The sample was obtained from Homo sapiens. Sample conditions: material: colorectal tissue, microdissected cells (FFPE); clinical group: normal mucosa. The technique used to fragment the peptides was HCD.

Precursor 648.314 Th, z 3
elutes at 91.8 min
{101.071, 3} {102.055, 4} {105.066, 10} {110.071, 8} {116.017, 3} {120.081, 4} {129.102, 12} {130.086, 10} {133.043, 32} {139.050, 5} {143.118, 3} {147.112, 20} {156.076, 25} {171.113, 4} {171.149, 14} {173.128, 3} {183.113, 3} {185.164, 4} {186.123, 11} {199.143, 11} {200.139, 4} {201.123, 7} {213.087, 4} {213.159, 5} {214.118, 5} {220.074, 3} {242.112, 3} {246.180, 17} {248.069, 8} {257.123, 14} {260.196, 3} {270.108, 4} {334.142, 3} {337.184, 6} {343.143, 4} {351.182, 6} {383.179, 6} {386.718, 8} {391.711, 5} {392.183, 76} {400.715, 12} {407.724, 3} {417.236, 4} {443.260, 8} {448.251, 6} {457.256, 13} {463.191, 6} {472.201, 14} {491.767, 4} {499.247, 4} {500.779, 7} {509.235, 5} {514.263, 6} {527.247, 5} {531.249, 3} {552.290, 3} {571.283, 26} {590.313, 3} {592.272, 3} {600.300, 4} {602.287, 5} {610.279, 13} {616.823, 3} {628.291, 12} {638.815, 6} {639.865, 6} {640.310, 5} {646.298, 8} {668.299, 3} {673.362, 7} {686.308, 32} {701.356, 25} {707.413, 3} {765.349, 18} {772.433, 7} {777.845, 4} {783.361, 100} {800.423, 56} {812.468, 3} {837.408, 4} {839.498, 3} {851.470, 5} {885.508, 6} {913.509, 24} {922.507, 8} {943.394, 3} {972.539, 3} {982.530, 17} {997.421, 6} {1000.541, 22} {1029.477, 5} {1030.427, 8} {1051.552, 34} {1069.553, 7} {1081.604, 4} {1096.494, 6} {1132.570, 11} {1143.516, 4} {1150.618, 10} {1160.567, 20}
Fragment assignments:
| m/z | ion |
|---|---|
| 156.08 | y1 |
| 257.12 | y2 |
| 514.26 | y5 |
| 571.28 | y6 |
| 686.31 | y7 |
| 783.36 | y8 |
| 392.18 | y8 2+ |
| 943.39 | y9 |
| 472.20 | y9 2+ |
| 1030.43 | y10 |
| 1143.52 | y11 |
| 602.29 | b5 |
| 701.36 | b6 |
| 351.18 | b6 2+ |
| 800.42 | b7 |
| 400.72 | b7 2+ |
| 913.51 | b8 |
| 457.26 | b8 2+ |
| 1000.54 | b9 |
| 500.78 | b9 2+ |
| 1160.57 | b10 |
| 668.30 | y7-H2O |
| 765.35 | y8-H2O |
| 383.18 | y8-H2O 2+ |
| 463.19 | y9-H2O 2+ |
| 391.71 | b7-H2O 2+ |
| 448.25 | b8-H2O 2+ |
| 982.53 | b9-H2O |
| 491.77 | b9-H2O 2+ |
| 673.36 | a6 |
| 772.43 | a7 |
| 885.51 | a8 |
| 972.54 | a9 |
| 1132.57 | a10 |
| 171.15 | VV-CO internal |
| 173.13 | LS-CO internal |
| 183.11 | LS-H2O internal |
| 185.16 | VL-CO internal |
| 199.14 | VV internal |
| 201.12 | LS internal |
| 213.09 | PN(deam) internal |
| 213.16 | VL internal |
| 220.07 | SC(cam)-CO internal |
| 248.07 | SC(cam) internal |
| 270.11 | PN(deam)G internal |
| 527.25 | PN(deam)GGSL internal |
| 101.07 | Imm-Q |
| 102.06 | Imm-E |
| 110.07 | Imm-H |
| 133.04 | Imm-C(cam) |
Best hit: TSQREVVLSC(cam)PN(deam)GGSLTH (99%)
Intensity explained: 68% | Protein: Mucin-2 (MUC2, Q02817) | Location: 5237-5254 | Taxon: Homo sapiens | Residues whose order the peaks leave open: T1-E5, G14-L16